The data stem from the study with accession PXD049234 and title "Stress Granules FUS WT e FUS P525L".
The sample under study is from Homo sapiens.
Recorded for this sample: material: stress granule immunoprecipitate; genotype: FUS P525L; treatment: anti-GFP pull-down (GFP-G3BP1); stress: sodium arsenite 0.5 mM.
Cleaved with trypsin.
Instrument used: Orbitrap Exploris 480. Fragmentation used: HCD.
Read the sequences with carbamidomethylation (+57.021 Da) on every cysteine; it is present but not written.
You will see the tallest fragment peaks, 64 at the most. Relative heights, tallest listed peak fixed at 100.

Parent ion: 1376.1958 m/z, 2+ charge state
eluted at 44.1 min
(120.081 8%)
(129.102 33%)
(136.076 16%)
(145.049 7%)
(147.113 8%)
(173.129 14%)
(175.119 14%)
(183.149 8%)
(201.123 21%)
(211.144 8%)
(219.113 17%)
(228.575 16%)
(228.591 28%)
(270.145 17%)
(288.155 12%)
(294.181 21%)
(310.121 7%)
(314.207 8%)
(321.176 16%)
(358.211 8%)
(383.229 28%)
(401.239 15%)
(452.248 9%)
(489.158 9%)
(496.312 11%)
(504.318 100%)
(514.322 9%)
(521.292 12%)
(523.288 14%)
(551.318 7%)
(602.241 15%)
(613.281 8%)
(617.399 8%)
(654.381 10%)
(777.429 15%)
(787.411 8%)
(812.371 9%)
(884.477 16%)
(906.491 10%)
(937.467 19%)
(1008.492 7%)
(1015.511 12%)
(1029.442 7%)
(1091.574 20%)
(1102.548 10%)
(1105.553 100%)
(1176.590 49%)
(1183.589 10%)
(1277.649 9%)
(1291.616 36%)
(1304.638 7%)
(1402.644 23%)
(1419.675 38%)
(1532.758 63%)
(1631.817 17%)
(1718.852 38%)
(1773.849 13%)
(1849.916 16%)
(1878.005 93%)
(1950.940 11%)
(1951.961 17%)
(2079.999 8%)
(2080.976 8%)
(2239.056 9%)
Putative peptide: SLSLLSAETMSVLQDAPACCLPLFK
ID confidence: high
PTMs: only the fixed ones; Matched intensity: 67%; Bonds covered: 20 of 24; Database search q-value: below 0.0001; Observed mass: 2750.377 Da; Residues whose order the peaks leave open: S1-L2, S6-A7, T9-M10, P22-L23
Peaks accounted for: 120.081 -> immonium F, 129.102 -> y1-H2O, 147.113 -> y1, 173.129 -> a2, 183.149 -> internal-LP-CO, 201.123 -> b2, 211.144 -> internal-LP, 270.145 -> b3-H2O, 288.155 -> b3, 294.181 -> y2, 314.207 -> internal-LSL, 358.211 -> internal-PLF, 383.229 -> b4-H2O, 401.239 -> b4, 489.158 -> internal-PACC, 496.312 -> b5-H2O, 504.318 -> y4, 514.322 -> b5, 602.241 -> internal-PACCL, 617.399 -> y5, 654.381 -> b7-H2O, 777.429 -> y6, 884.477 -> b9-H2O, 937.467 -> y7, 1008.492 -> y8, 1015.511 -> b10-H2O, 1102.548 -> b11-H2O, 1105.553 -> y9, 1176.590 -> y10, 1291.616 -> y11, 1402.644 -> y12-NH3, 1419.675 -> y12, 1532.758 -> y13, 1631.817 -> y14, 1718.852 -> y15, 1950.940 -> y17, 2079.999 -> y18